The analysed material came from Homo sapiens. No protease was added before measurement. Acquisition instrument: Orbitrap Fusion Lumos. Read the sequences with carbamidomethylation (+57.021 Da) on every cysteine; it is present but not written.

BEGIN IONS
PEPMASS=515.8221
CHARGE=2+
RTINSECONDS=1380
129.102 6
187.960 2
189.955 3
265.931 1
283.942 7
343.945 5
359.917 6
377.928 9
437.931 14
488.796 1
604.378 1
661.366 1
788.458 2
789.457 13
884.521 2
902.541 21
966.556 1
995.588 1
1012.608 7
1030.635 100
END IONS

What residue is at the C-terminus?
K, lysine.

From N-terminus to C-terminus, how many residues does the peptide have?
The peptide is 9 residues long.

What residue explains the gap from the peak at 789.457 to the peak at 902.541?
It works out to 113.084, which fits leucine or isoleucine (L/I) (residue mass 113.084).

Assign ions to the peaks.
y5 = 604.38 | y7 +GQ = 789.46 | y8 +L = 902.54 | b8 = 884.52 | y1-H2O = 129.10 | precursor = 1030.64

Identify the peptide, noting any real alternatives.
KLGQTISRK (very strong)

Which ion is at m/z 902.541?
m/z 902.541 is labelled y8, which refers to the last 8 residues (LGQTISRK), charge 1+.

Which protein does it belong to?
[F-actin]-monooxygenase MICAL3 (MICAL3, Q7RTP6), residues 656 to 664.

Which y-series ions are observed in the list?
y5, y7 and y8.

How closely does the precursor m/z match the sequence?
Referenced to the computed m/z of 515.8220, the error is +0.2 ppm.